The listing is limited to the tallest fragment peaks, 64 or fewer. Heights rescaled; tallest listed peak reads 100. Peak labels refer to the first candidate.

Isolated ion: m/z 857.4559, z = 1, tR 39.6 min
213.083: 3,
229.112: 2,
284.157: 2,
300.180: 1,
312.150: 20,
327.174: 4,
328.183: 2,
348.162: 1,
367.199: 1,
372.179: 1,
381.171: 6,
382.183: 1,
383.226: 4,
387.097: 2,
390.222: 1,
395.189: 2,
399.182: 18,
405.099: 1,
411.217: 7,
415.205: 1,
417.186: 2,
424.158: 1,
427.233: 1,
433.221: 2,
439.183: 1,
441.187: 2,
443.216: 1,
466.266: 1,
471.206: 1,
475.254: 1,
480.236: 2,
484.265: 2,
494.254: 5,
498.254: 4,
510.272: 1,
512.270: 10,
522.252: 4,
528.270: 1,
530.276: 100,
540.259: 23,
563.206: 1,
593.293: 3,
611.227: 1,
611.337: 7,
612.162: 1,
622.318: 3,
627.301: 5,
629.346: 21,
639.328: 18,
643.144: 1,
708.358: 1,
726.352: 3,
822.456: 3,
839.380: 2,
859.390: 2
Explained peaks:
int. PD 213.08
b2 229.11
a3 300.18
int. VPD 312.15
b3 328.18
int. PDVS 399.18
int. VPDV 411.22
y4-H2O 415.21
y4 433.22
int. EVPD 441.19
y5-H2O 512.27
b5-H2O 522.25
y5 530.28
b5 540.26
y6-H2O 611.34
y6 629.35
b6 639.33
b7-H2O 708.36
b7 726.35
ID: VEVPDVSL
Match confidence: very high, 99%
Alternative assignments: -
Modified residues: none; Elemental formula: C38H64N8O14; Mass error: -6.5 ppm; Intensity explained: 77%; Backbone bonds with an ion: 6 of 7; Source protein: Neuroblast differentiation-associated protein AHNAK (AHNAK, Q09666); Organism: Homo sapiens; Neutral mass: 856.449 Da

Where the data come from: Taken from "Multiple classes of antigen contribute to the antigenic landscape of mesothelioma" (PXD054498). Sample: Homo sapiens. The study maps the HLA class I immunopeptidome of mesothelioma to find candidate vaccine antigens such as cancer-testis antigens, endogenous retrovirus peptides and modified peptides. This deposit holds four pleural effusion cell samples, one per patient with epithelioid mesothelioma, each analysed once; there is no control group. Sample conditions: material: pleural effusion cells; clinical group: epithelioid malignant pleural mesothelioma; extract: HLA class I peptides (W6/32 immunoprecipitation). Proteolytic digestion was not part of the sample preparation. The peptides were measured on Bruker Daltonics timsTOF series.